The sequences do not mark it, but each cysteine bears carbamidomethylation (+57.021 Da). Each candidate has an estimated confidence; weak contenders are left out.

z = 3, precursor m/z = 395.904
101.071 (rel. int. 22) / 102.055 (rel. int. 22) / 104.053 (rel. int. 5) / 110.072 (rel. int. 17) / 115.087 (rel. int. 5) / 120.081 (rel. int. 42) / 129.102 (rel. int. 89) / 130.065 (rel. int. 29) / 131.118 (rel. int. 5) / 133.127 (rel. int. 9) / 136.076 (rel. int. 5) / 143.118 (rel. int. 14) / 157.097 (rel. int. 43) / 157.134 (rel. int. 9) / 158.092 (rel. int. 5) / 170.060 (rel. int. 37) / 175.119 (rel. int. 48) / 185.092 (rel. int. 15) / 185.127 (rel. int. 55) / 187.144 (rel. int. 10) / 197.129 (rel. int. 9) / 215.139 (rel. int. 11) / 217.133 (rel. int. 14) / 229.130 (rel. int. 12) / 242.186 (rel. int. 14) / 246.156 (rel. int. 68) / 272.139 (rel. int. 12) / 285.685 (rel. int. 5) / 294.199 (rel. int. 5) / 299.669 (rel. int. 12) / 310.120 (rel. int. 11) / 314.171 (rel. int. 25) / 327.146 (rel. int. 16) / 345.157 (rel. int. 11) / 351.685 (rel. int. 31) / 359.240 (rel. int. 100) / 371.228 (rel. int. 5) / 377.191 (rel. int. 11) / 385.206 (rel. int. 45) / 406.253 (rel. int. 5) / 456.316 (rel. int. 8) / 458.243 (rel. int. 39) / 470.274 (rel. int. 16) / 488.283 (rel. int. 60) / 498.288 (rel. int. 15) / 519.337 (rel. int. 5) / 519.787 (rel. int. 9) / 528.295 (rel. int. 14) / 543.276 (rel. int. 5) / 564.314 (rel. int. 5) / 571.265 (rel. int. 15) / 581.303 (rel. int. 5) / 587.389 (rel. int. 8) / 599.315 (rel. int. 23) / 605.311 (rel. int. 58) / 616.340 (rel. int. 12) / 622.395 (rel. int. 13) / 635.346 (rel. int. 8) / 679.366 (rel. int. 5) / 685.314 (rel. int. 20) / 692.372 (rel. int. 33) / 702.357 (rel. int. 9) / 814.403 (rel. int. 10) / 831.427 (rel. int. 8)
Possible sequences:
1. LKLTNQELAR	secure
Modified residues: none
Formula: C51H92N16O16
Calculated mass: 1184.6877 Da
Bonds covered: 8 of 9
Protein match: EF-hand calcium-binding domain-containing protein 4B (CRACR2A, Q9BSW2)
Protein's organism: Homo sapiens
Measured neutral mass: 1184.690 Da
Peak labels:
101.071 (rel. int. 22) [Imm-Q] / 102.055 (rel. int. 22) [Imm-E] / 104.053 (rel. int. 5) [unknown] / 110.072 (rel. int. 17) [unknown] / 115.087 (rel. int. 5) [unknown] / 120.081 (rel. int. 42) [unknown] / 129.102 (rel. int. 89) [unknown] / 130.065 (rel. int. 29) [unknown] / 131.118 (rel. int. 5) [unknown] / 133.127 (rel. int. 9) [unknown] / 136.076 (rel. int. 5) [unknown] / 143.118 (rel. int. 14) [unknown] / 157.097 (rel. int. 43) [unknown] / 157.134 (rel. int. 9) [unknown] / 158.092 (rel. int. 5) [y(1)-NH3+] / 170.060 (rel. int. 37) [unknown] / 175.119 (rel. int. 48) [y(1)+] / 185.092 (rel. int. 15) [unknown] / 185.127 (rel. int. 55) [unknown] / 187.144 (rel. int. 10) [unknown] / 197.129 (rel. int. 9) [unknown] / 215.139 (rel. int. 11) [unknown] / 217.133 (rel. int. 14) [unknown] / 229.130 (rel. int. 12) [y(2)-NH3+] / 242.186 (rel. int. 14) [b(2)+] / 246.156 (rel. int. 68) [y(2)+] / 272.139 (rel. int. 12) [unknown] / 285.685 (rel. int. 5) [b(5)++] / 294.199 (rel. int. 5) [unknown] / 299.669 (rel. int. 12) [y(5)-H2O++] / 310.120 (rel. int. 11) [unknown] / 314.171 (rel. int. 25) [int(ELA)] / 327.146 (rel. int. 16) [unknown] / 345.157 (rel. int. 11) [unknown] / 351.685 (rel. int. 31) [unknown] / 359.240 (rel. int. 100) [y(3)+] / 371.228 (rel. int. 5) [unknown] / 377.191 (rel. int. 11) [unknown] / 385.206 (rel. int. 45) [unknown] / 406.253 (rel. int. 5) [unknown] / 456.316 (rel. int. 8) [b(4)+] / 458.243 (rel. int. 39) [unknown] / 470.274 (rel. int. 16) [y(4)-H2O+] / 488.283 (rel. int. 60) [y(4)+] / 498.288 (rel. int. 15) [unknown] / 519.337 (rel. int. 5) [unknown] / 519.787 (rel. int. 9) [unknown] / 528.295 (rel. int. 14) [y(9)-NH3++] / 543.276 (rel. int. 5) [unknown] / 564.314 (rel. int. 5) [unknown] / 571.265 (rel. int. 15) [unknown] / 581.303 (rel. int. 5) [unknown] / 587.389 (rel. int. 8) [unknown] / 599.315 (rel. int. 23) [y(5)-NH3+] / 605.311 (rel. int. 58) [unknown] / 616.340 (rel. int. 12) [y(5)+] / 622.395 (rel. int. 13) [unknown] / 635.346 (rel. int. 8) [unknown] / 679.366 (rel. int. 5) [unknown] / 685.314 (rel. int. 20) [unknown] / 692.372 (rel. int. 33) [unknown] / 702.357 (rel. int. 9) [unknown] / 814.403 (rel. int. 10) [y(7)-NH3+] / 831.427 (rel. int. 8) [y(7)+]

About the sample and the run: Species: Homo sapiens. The sample: extract: whole proteome; method: triplex SILAC (light/medium/heavy), basic reversed-phase fractionation, Q Exactive; silac mix: light DMSO, medium lenalidomide 1 uM, heavy lenalidomide 10 uM; fraction: 01. The peptides result from digestion with trypsin. Fragmentation used: HCD.